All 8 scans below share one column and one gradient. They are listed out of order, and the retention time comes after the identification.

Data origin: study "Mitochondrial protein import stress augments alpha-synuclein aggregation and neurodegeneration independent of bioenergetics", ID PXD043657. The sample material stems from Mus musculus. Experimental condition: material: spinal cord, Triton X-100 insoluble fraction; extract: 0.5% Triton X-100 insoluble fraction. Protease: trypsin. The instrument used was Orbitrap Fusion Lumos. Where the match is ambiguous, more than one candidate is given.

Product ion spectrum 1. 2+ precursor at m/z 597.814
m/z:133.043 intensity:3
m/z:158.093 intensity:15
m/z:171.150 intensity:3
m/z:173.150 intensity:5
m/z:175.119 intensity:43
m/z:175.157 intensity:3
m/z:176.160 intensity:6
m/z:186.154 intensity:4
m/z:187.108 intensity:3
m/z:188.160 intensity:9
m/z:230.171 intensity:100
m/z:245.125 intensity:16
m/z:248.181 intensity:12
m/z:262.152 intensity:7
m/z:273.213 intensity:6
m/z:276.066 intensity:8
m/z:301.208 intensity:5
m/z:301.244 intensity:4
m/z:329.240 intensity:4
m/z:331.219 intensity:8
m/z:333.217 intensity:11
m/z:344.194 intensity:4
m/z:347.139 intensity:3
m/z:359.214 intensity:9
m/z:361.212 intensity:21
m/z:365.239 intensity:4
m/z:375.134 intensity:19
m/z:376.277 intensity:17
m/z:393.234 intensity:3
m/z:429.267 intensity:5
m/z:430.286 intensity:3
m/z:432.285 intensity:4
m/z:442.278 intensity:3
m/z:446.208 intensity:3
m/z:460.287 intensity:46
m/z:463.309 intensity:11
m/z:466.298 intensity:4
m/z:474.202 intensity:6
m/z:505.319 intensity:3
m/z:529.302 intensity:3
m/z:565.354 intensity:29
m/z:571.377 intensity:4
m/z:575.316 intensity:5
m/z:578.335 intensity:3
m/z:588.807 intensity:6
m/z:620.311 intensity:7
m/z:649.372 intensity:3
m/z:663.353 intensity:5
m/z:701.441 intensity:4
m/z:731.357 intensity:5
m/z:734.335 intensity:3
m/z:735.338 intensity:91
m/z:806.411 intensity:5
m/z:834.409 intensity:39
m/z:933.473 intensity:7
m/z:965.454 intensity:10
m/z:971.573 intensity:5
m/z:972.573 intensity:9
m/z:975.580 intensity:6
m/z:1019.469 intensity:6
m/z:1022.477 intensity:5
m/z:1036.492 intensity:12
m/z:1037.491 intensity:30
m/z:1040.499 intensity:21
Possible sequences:
* [TMT6plex]-MVC[Carbamidomethyl]DVVSR (prob. 98%)
Peak labels: 133.043 is immonium C(cam), 158.093 is y1-NH3, 175.119 is y1, 187.108 is int. VS, 230.171 is whole tag, 245.125 is y2-NH3, 262.152 is y2, 276.066 is int. C[Carbamidomethyl]D, 333.217 is a1, 344.194 is y3-NH3, 361.212 is b1, 375.134 is int. VC[Carbamidomethyl]D, 432.285 is a2, 442.278 is y4-H2O, 474.202 is int. VC[Carbamidomethyl]DV, 575.316 is y5, 588.807 is precursor-H2O 2+, 620.311 is b3, 735.338 is b4, 806.411 is a5, 834.409 is b5, 933.473 is b6
Elution time: 57.1 minutes

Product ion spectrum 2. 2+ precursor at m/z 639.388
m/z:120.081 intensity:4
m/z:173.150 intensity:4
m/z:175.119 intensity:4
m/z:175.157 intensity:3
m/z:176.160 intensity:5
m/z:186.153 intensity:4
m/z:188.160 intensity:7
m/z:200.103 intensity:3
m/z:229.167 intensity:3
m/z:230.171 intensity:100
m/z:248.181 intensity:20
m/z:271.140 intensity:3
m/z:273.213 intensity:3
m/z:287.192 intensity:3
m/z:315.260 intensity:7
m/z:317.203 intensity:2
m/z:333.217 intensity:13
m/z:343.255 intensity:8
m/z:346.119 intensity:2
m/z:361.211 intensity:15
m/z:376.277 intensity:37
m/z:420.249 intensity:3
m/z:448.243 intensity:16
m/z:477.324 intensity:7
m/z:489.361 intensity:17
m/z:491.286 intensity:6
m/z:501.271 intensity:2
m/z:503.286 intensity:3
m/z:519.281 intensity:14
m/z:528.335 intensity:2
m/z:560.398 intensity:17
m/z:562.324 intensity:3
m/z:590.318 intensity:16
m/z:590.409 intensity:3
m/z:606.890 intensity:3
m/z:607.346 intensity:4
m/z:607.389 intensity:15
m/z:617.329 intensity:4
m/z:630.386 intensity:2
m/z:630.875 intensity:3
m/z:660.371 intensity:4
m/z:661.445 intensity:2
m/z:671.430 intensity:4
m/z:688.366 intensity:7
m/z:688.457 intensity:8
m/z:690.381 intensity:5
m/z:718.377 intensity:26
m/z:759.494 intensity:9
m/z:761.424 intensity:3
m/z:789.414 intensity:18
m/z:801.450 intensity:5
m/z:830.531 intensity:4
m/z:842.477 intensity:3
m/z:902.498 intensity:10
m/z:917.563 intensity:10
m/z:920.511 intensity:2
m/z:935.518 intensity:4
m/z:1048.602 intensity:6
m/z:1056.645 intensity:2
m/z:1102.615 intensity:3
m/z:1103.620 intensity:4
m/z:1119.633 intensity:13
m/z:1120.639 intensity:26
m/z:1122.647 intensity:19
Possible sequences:
* [TMT6plex]-MSAAQALK[TMT6plex] (prob. 99%)
Peak labels: 200.103 is int. AQ, 230.171 is whole tag, 271.140 is int. AAQ, 333.217 is a1, 361.211 is b1, 376.277 is y1, 420.249 is a2, 448.243 is b2, 489.361 is y2, 491.286 is a3, 501.271 is b3-H2O, 519.281 is b3, 560.398 is y3, 562.324 is a4, 590.318 is b4, 630.386 is precursor-H2O 2+, 630.875 is precursor-NH3 2+, 671.430 is y4-NH3, 688.457 is y4, 690.381 is a5, 718.377 is b5, 759.494 is y5, 761.424 is a6, 789.414 is b6, 830.531 is y6, 902.498 is b7, 917.563 is y7
Elution time: 60.6 minutes

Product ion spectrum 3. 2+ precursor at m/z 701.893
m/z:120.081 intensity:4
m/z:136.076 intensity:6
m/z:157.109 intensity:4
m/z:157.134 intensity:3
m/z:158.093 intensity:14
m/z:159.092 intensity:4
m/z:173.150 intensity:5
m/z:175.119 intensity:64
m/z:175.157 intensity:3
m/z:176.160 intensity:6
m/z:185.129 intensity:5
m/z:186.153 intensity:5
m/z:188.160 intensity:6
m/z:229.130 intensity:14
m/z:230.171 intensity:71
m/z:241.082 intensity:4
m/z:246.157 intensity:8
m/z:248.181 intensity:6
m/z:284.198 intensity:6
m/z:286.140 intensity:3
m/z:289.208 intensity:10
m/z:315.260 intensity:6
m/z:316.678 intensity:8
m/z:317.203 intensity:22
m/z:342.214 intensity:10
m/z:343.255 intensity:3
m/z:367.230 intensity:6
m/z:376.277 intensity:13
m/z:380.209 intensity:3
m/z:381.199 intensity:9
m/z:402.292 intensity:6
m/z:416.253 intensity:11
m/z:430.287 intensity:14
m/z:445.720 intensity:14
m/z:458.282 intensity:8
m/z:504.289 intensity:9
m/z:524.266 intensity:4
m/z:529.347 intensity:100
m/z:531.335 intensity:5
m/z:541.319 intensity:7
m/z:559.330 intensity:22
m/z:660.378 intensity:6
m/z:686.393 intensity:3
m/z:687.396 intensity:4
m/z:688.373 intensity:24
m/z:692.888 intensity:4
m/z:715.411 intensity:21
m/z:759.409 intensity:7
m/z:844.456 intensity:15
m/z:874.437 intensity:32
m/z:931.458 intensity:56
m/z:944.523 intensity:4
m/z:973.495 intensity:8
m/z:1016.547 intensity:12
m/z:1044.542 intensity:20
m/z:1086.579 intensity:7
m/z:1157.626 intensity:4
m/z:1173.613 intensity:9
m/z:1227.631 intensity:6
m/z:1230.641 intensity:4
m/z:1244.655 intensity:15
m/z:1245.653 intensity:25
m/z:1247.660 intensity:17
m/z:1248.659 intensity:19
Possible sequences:
* [TMT6plex]-SLEEADGLLAR (prob. 99%)
Peak labels: 157.109 is y1-H2O, 157.134 is int. LA-CO, 158.093 is y1-NH3, 175.119 is y1, 185.129 is int. LA, 229.130 is y2-NH3, 230.171 is whole tag, 246.157 is y2, 284.198 is int. GLL, 286.140 is int. DGL, 289.208 is a1, 317.203 is b1, 342.214 is y3-NH3, 402.292 is a2, 430.287 is b2, 529.347 is y5, 531.335 is a3, 541.319 is b3-H2O, 559.330 is b3, 660.378 is a4, 688.373 is b4, 692.888 is precursor-H2O 2+, 715.411 is y7, 759.409 is b5, 844.456 is y8, 874.437 is b6, 931.458 is b7, 973.495 is y9, 1016.547 is a8, 1044.542 is b8, 1086.579 is y10, 1157.626 is b9
Elution time: 85.5 minutes

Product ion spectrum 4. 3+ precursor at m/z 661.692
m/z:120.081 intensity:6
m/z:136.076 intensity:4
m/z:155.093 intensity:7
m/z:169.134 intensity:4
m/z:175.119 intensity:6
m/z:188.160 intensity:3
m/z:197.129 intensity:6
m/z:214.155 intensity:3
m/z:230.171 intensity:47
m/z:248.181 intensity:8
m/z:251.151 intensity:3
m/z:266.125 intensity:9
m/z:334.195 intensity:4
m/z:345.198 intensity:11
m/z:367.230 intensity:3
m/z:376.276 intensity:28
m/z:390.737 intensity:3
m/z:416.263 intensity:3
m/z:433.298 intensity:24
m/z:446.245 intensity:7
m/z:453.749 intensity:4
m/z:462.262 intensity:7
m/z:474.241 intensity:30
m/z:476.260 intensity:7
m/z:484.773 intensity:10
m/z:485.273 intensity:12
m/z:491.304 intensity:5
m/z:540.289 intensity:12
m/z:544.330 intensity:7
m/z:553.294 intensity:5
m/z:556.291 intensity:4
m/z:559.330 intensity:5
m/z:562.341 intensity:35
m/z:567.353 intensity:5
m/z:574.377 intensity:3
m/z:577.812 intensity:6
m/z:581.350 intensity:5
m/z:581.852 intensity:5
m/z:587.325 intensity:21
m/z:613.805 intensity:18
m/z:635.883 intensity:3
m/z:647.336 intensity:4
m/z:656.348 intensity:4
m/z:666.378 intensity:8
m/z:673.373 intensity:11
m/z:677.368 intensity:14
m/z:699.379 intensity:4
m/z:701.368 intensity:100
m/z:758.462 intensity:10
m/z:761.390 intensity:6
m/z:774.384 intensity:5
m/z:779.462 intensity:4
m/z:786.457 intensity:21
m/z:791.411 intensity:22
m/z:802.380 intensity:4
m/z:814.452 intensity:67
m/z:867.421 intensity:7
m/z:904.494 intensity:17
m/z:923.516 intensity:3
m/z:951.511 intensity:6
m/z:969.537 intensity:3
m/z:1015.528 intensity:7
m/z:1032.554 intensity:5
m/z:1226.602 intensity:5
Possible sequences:
* [TMT6plex]-DEINLHQLNDEGK[TMT6plex] (prob. 99%)
Peak labels: 230.171 is whole tag, 251.151 is int. LH, 266.125 is int. HQ, 345.198 is b1, 376.276 is y1, 433.298 is y2, 446.245 is a2, 474.241 is b2, 476.260 is b6 2+, 540.289 is b7 2+, 544.330 is y3-H2O, 559.330 is a3, 562.341 is y3, 587.325 is b3, 673.373 is a4, 677.368 is y4, 701.368 is b4, 774.384 is y5-NH3, 786.457 is a5, 791.411 is y5, 814.452 is b5, 904.494 is y6, 923.516 is a6, 951.511 is b6, 1015.528 is y7-NH3, 1032.554 is y7
Elution time: 77.3 minutes

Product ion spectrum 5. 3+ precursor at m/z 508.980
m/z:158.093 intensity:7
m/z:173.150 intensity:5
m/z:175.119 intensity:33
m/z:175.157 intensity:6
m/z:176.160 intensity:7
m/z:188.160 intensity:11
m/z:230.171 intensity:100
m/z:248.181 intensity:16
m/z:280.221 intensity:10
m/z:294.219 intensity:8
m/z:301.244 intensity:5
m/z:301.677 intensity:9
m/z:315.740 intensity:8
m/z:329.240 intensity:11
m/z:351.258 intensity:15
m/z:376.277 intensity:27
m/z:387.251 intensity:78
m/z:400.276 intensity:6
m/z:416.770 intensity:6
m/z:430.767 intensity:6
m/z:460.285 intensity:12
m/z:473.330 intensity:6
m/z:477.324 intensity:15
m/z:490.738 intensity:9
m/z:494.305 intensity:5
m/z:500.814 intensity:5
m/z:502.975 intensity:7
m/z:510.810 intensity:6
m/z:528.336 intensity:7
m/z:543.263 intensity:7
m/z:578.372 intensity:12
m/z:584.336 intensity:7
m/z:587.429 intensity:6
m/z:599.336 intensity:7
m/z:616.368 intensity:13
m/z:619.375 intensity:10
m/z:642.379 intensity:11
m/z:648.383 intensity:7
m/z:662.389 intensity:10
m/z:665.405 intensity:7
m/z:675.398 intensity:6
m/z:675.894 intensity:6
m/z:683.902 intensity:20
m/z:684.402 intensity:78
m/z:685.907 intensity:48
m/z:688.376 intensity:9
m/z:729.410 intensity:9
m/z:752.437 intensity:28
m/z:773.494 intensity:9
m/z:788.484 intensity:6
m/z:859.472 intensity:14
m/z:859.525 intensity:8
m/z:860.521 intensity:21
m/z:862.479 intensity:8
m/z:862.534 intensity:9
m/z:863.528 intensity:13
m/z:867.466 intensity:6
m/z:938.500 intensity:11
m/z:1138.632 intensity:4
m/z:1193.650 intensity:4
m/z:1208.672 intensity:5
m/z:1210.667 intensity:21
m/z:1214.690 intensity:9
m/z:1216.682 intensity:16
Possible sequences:
* [TMT6plex]-K[TMT6plex]ADSSTTK[TMT6plex] (prob. 99%)
Peak labels: 230.171 is whole tag, 294.219 is b1 2+, 376.277 is y1, 387.251 is b3 2+, 430.767 is b4 2+, 477.324 is y2, 502.975 is precursor-H2O 3+, 578.372 is y3, 587.429 is b1, 648.383 is y4-NH3, 665.405 is y4, 752.437 is y5, 773.494 is b3, 860.521 is b4, 867.466 is y6, 938.500 is y7
Elution time: 25.6 minutes

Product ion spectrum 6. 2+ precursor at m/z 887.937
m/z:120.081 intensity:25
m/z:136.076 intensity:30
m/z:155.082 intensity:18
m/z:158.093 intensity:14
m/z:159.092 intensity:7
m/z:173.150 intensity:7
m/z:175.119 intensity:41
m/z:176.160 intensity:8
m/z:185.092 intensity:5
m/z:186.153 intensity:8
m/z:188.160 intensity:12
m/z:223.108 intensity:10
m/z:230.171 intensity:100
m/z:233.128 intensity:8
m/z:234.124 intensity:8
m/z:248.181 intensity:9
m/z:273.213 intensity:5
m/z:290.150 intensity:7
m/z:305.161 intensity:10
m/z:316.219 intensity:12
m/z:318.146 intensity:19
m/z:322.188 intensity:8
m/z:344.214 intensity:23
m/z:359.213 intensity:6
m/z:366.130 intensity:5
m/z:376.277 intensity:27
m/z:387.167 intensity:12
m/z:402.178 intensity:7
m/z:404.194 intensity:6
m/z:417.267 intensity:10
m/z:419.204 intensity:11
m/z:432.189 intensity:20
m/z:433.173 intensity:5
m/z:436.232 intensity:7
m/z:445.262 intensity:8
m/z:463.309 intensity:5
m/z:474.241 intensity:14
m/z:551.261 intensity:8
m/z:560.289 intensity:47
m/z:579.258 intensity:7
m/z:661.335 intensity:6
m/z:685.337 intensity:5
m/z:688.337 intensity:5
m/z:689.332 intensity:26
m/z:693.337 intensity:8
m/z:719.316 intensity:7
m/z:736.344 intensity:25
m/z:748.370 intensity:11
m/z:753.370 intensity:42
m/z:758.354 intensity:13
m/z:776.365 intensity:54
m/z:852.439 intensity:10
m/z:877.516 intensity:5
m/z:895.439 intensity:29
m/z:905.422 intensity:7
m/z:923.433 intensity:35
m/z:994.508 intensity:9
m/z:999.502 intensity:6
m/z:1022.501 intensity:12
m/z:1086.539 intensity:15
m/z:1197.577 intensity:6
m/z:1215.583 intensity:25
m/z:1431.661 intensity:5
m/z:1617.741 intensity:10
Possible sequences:
* [TMT6plex]-NTDESFVPGYNFR (prob. 99%)
Peak labels: 120.081 is immonium F, 136.076 is immonium Y, 155.082 is int. PG, 158.093 is y1-NH3, 175.119 is y1, 230.171 is whole tag, 305.161 is y2-NH3, 316.219 is a1, 318.146 is int. PGY, 322.188 is y2, 344.214 is b1, 417.267 is a2, 419.204 is y3-NH3, 432.189 is int. PGYN, 436.232 is y3, 445.262 is b2, 560.289 is b3, 579.258 is int. PGYNF, 661.335 is a4, 689.332 is b4, 736.344 is y6-NH3, 748.370 is a5, 753.370 is y6, 758.354 is b5-H2O, 776.365 is b5, 852.439 is y7, 895.439 is a6, 905.422 is b6-H2O, 923.433 is b6, 994.508 is a7, 999.502 is y8, 1022.501 is b7, 1086.539 is y9, 1197.577 is y10-H2O, 1215.583 is y10, 1431.661 is y12
Elution time: 88.4 minutes

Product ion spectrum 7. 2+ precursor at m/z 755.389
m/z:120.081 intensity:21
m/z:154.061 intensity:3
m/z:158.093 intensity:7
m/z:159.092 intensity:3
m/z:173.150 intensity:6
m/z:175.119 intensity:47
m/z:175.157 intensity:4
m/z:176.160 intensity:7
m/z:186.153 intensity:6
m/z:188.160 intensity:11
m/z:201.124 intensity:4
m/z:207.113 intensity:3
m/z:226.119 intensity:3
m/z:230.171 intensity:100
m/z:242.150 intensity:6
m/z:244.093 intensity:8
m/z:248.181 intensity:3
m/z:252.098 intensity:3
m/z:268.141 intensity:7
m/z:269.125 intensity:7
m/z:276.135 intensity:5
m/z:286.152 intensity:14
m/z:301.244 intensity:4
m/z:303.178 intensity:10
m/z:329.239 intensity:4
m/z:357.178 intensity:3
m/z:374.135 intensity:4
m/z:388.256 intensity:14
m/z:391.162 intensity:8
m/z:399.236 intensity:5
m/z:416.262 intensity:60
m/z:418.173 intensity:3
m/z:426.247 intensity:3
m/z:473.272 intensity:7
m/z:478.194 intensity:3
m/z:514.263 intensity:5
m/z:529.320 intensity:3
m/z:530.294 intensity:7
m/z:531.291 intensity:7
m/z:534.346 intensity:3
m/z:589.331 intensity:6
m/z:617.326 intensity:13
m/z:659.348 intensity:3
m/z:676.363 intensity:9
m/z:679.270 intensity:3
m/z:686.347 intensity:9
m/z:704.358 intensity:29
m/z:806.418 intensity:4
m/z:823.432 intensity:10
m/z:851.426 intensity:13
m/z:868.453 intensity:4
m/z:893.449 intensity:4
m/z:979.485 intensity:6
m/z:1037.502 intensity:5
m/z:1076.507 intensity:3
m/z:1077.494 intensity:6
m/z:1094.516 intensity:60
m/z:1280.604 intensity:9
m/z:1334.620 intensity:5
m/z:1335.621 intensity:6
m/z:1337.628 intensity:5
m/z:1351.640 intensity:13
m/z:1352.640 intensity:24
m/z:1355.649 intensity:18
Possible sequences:
* [TMT6plex]-WGGSSFQDIQR (prob. 99%)
Peak labels: 120.081 is immonium F, 158.093 is y1-NH3, 159.092 is immonium W, 175.119 is y1, 230.171 is whole tag, 242.150 is int. IQ, 244.093 is int. QD, 276.135 is int. FQ, 286.152 is y2-NH3, 303.178 is y2, 357.178 is int. QDI, 388.256 is a1, 391.162 is int. FQD, 399.236 is y3-NH3, 416.262 is y3, 473.272 is b2, 478.194 is int. SFQD, 514.263 is y4-NH3, 530.294 is b3, 531.291 is y4, 589.331 is a4, 617.326 is b4, 659.348 is y5, 676.363 is a5, 686.347 is b5-H2O, 704.358 is b5, 806.418 is y6, 823.432 is a6, 851.426 is b6, 893.449 is y7, 979.485 is b7, 1037.502 is y9, 1076.507 is b8-H2O, 1077.494 is b8-NH3, 1094.516 is b8
Elution time: 80.5 minutes

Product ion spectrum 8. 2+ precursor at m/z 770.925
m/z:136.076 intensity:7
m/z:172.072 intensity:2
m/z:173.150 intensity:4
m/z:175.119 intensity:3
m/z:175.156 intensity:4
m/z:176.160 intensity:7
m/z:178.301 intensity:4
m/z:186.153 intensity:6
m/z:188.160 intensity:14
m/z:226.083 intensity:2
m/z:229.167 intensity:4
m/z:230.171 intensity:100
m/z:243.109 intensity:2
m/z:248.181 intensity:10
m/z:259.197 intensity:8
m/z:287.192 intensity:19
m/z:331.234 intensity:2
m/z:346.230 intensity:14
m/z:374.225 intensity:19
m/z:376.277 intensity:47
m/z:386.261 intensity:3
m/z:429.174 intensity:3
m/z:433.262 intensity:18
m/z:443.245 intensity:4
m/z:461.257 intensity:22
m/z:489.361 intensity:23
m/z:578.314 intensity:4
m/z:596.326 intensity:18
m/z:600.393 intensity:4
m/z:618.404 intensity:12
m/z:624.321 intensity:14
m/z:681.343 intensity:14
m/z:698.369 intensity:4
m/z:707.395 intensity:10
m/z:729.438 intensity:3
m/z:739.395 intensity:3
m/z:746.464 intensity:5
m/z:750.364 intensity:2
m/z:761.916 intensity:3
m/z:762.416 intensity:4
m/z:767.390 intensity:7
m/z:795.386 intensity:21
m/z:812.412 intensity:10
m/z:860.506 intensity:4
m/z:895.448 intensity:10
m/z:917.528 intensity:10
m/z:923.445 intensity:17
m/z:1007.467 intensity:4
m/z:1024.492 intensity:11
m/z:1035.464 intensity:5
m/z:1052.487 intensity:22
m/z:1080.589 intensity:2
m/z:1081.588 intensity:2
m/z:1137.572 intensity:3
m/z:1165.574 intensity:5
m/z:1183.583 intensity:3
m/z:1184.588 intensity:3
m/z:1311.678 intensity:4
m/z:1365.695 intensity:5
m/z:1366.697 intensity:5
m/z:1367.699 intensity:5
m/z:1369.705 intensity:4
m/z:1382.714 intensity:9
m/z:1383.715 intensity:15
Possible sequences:
* [TMT6plex]-GSSYGNQELK[TMT6plex] (prob. 99%)
Peak labels: 136.076 is immonium Y, 172.072 is int. GN, 230.171 is whole tag, 243.109 is int. NQ, 259.197 is a1, 287.192 is b1, 346.230 is a2, 374.225 is b2, 376.277 is y1, 429.174 is int. GNQE, 433.262 is a3, 443.245 is b3-H2O, 461.257 is b3, 489.361 is y2, 596.326 is a4, 600.393 is y3-H2O, 618.404 is y3, 624.321 is b4, 681.343 is b5, 729.438 is y4-NH3, 746.464 is y4, 761.916 is precursor-H2O 2+, 762.416 is precursor-NH3 2+, 767.390 is a6, 795.386 is b6, 860.506 is y5, 895.448 is a7, 917.528 is y6, 923.445 is b7, 1024.492 is a8, 1035.464 is b8-NH3, 1052.487 is b8, 1080.589 is y7, 1081.588 is y7 iso1, 1137.572 is a9, 1165.574 is b9
Elution time: 50.0 minutes